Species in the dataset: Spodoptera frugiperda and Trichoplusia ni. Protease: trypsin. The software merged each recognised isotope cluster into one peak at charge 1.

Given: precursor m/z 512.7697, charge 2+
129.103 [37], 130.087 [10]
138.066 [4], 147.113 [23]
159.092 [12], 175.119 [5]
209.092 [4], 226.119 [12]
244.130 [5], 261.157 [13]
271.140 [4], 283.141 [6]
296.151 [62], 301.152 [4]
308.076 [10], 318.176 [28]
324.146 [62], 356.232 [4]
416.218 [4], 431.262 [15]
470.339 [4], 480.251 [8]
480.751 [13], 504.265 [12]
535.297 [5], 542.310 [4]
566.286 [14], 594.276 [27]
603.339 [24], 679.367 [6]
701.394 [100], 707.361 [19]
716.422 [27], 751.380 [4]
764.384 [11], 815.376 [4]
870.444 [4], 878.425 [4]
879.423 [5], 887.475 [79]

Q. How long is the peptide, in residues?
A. The peptide is 10 residues long.

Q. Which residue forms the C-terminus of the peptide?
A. It is lysine (K).

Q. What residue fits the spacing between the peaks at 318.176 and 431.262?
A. The difference is 113.086, which corresponds to leucine or isoleucine (L/I), residue mass 113.084.

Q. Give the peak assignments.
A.
| m/z | ion |
|---|---|
| 701.394 | y8 |
| 887.475 | y9 |
| 324.146 | b2 |
| 296.151 | a2 |
| 129.103 | y1-H2O |
| 318.176 | y3 |
| 594.276 | b6 |
| 147.113 | y1 |
| 707.361 | b7 |
| 431.262 | y4 |
| 566.286 | a6 |
| 261.157 | y2 |
| 159.092 | W immonium |
| 504.265 | p-NH3(2+) |
| 764.384 | b8 |
| 130.087 | y1-NH3 |
| 679.367 | a7 |
| 244.130 | y2-NH3 |
| 870.444 | y9-NH3 |
| 271.140 | internal GGGV |
| 301.152 | y3-NH3 |
| 878.425 | b9 |

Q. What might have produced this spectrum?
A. HWGGGVLGNK [99%]

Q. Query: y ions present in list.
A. y1, y2, y3, y4, y8 and y9.

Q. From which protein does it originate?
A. 60S ribosomal protein L7a (LOC118262928, A0A2H1WFE5, Spodoptera frugiperda), residues 238 to 247 (other genes whose proteins hold it: 1).

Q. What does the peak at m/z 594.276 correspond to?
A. m/z 594.276 = b6; the first 6 residues (HWGGGV), charge 1+.

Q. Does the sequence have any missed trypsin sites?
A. Missed sites: 0.